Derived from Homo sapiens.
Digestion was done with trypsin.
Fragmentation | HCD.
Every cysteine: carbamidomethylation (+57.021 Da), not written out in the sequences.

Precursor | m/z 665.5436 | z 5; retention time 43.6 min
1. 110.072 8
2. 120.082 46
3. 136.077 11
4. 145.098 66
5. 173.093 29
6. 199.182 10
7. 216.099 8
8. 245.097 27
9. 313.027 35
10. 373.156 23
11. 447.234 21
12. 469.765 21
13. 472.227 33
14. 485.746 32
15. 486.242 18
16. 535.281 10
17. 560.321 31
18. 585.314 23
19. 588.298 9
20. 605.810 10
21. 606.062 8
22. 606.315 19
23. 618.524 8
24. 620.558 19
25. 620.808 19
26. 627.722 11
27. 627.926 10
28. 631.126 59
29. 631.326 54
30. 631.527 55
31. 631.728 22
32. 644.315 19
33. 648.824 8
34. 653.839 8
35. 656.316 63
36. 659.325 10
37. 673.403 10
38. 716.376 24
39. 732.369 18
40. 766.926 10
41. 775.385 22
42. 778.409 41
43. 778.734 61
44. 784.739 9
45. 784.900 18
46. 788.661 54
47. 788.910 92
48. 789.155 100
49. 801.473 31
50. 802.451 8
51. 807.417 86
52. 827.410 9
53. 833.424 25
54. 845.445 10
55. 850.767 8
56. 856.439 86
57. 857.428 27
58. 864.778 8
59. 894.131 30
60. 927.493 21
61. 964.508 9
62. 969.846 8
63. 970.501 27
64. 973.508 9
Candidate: TAPM(+15.99)QVLFSGEATHRKYYSTTHGALLSGQR [probable, 90%]
Modified residues: oxidation on M4
Intensity explained: 50%
Bond coverage: 12 of 29
From protein: Spermine oxidase (SMOX, Q9NWM0)
Protein positions: 509-538
Neutral mass: 3322.682 Da
Interpreted peaks:
1. 110.072 8 Imm-H
2. 120.082 46 Imm-F
3. 136.077 11 Imm-Y
4. 145.098 66 a2
5. 173.093 29 b2
6. 199.182 10 unassigned
7. 216.099 8 unassigned
8. 245.097 27 unassigned
9. 313.027 35 unassigned
10. 373.156 23 internal-PM(+15.99)Q
11. 447.234 21 y4
12. 469.765 21 y9(2+)
13. 472.227 33 internal-PM(+15.99)QV
14. 485.746 32 unassigned
15. 486.242 18 unassigned
16. 535.281 10 unassigned
17. 560.321 31 y5
18. 585.314 23 internal-PM(+15.99)QVL
19. 588.298 9 unassigned
20. 605.810 10 y12-NH3(2+)
21. 606.062 8 unassigned
22. 606.315 19 unassigned
23. 618.524 8 unassigned
24. 620.558 19 unassigned
25. 620.808 19 unassigned
26. 627.722 11 unassigned
27. 627.926 10 unassigned
28. 631.126 59 y28(5+)
29. 631.326 54 y28(5+) isotope
30. 631.527 55 y28(5+) 2nd isotope
31. 631.728 22 y28(5+) 3rd isotope
32. 644.315 19 b6
33. 648.824 8 unassigned
34. 653.839 8 unassigned
35. 656.316 63 unassigned
36. 659.325 10 unassigned
37. 673.403 10 y6
38. 716.376 24 y19(3+)
39. 732.369 18 unassigned
40. 766.926 10 unassigned
41. 775.385 22 unassigned
42. 778.409 41 y21(3+)
43. 778.734 61 unassigned
44. 784.739 9 unassigned
45. 784.900 18 unassigned
46. 788.661 54 unassigned
47. 788.910 92 unassigned
48. 789.155 100 unassigned
49. 801.473 31 y8
50. 802.451 8 unassigned
51. 807.417 86 y22(3+)
52. 827.410 9 unassigned
53. 833.424 25 unassigned
54. 845.445 10 unassigned
55. 850.767 8 unassigned
56. 856.439 86 y23(3+)
57. 857.428 27 unassigned
58. 864.778 8 unassigned
59. 894.131 30 y24(3+)
60. 927.493 21 unassigned
61. 964.508 9 unassigned
62. 969.846 8 y26(3+)
63. 970.501 27 unassigned
64. 973.508 9 b9-H2O